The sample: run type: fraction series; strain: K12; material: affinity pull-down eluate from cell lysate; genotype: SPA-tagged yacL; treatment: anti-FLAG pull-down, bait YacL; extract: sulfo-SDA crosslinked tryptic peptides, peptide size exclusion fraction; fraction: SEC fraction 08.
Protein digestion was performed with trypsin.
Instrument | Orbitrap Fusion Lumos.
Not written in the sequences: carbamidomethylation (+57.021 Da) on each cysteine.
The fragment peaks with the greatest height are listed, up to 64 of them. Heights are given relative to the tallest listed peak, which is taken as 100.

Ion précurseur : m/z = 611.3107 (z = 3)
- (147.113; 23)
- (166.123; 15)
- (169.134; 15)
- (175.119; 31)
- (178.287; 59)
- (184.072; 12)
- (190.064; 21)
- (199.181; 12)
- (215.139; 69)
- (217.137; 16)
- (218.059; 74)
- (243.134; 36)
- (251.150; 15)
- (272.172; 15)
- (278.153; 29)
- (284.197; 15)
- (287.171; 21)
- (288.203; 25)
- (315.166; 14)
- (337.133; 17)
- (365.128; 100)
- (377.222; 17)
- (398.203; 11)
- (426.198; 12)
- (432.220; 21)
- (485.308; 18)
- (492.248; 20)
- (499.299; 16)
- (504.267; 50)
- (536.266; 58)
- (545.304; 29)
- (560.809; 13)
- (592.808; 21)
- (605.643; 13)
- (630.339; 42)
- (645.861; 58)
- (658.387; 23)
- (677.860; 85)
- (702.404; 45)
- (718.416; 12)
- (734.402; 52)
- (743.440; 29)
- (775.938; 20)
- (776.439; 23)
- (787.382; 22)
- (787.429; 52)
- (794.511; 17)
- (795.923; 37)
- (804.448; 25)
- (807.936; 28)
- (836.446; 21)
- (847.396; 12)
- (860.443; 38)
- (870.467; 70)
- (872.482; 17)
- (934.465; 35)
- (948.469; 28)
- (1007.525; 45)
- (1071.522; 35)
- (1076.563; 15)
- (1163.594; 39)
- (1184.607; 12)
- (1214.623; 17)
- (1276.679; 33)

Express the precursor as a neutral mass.
Subtract 1.00728 from the m/z and multiply the result by 3: 1830.910 Da.

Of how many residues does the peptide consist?
It contains 15 residues.

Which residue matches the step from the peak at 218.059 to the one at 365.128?
The gap is 147.069, which matches phenylalanine (F), residue mass 147.068.

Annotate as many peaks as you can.
m/z 175.119: y1
m/z 190.064: a2
m/z 218.059: b2
m/z 284.197: int. LGL
m/z 337.133: a3
m/z 365.128: b3
m/z 432.220: y3
m/z 504.267: y8-CH4SO(2+)
m/z 536.266: y8(2+)
m/z 545.304: y4
m/z 560.809: y9-CH4SO(2+)
m/z 592.808: y9(2+)
m/z 645.861: y11-CH4SO(2+)
m/z 658.387: y5
m/z 677.860: y11(2+)
m/z 702.404: y12-CH4SO(2+)
m/z 734.402: y12(2+)
m/z 775.938: y13-CH4SO(2+)
m/z 776.439: y13-CH4SO(2+) 13C
m/z 787.429: y6
m/z 804.448: y14-CH4SO(2+)
m/z 807.936: y13(2+)
m/z 836.446: y14(2+)
m/z 870.467: y7-CH4SO
m/z 934.465: y7
m/z 1007.525: y8-CH4SO
m/z 1071.522: y8
m/z 1184.607: y9

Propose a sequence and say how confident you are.
CGFLGLLHM[+15.9949]EIIQER
Posterior probability: 0.99